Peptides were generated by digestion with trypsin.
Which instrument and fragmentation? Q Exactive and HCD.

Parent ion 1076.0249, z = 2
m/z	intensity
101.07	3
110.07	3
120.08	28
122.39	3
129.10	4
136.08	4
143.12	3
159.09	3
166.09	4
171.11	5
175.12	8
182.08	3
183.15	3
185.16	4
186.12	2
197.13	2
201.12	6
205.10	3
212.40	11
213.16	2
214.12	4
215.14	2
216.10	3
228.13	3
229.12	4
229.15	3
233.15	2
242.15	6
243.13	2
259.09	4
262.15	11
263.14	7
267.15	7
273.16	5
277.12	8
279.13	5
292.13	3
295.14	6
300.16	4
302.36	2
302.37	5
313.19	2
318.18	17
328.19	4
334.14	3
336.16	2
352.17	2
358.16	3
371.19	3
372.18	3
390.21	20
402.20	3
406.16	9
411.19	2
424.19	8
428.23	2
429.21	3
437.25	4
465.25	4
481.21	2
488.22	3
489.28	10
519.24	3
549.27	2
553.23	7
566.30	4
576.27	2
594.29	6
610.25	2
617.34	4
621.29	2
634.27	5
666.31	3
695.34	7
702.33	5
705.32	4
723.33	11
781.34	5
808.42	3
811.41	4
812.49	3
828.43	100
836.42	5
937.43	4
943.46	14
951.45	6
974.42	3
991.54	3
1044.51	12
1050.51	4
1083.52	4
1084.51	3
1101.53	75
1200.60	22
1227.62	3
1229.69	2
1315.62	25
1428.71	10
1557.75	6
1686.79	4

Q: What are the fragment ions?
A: 175.12 -> y1 +R; 262.15 -> y2 +S; 390.21 -> y3 +Q; 489.28 -> y4 +V; 617.34 -> y5 +Q; 828.43 -> y7 +PN; 943.46 -> y8 +D; 1044.51 -> y9 +T; 1101.53 -> y10 +G; 1200.60 -> y11 +V; 1315.62 -> y12 +D; 1428.71 -> y13 +L; 1557.75 -> y14 +E; 1686.79 -> y15 +E; 171.11 -> b2 +GI; 318.18 -> b3 +F; 465.25 -> b4 +F; 594.29 -> b5 +E; 723.33 -> b6 +E; 836.42 -> b7 +L; 951.45 -> b8 +D; 1050.51 -> b9 +V; 811.41 -> y7-NH3; 1083.52 -> y10-H2O; 1084.51 -> y10-NH3; 705.32 -> b6-H2O; 143.12 -> a2; 437.25 -> a4; 566.30 -> a5; 695.34 -> a6; 808.42 -> a7; 201.12 -> int(LD-CO); 215.14 -> int(EL-CO); 216.10 -> int(QS); 228.13 -> int(QV); 229.12 -> int(LD); 243.13 -> int(EL); 259.09 -> int(EE); 267.15 -> int(FF-CO); 277.12 -> int(FE); 295.14 -> int(FF); 328.19 -> int(LDV); 358.16 -> int(ELD); 372.18 -> int(EEL); 406.16 -> int(FEE); 424.19 -> int(FFE); 519.24 -> int(FEEL); 553.23 -> int(FFEE); 101.07 -> Q immonium; 120.08 -> F immonium

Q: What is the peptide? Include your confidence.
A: GIFFEELDVGTDPNQVQSR
Match probability: 99%

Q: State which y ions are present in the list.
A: y1, y2, y3, y4, y5, y7, y8, y9, y10, y11, y12, y13, y14 and y15.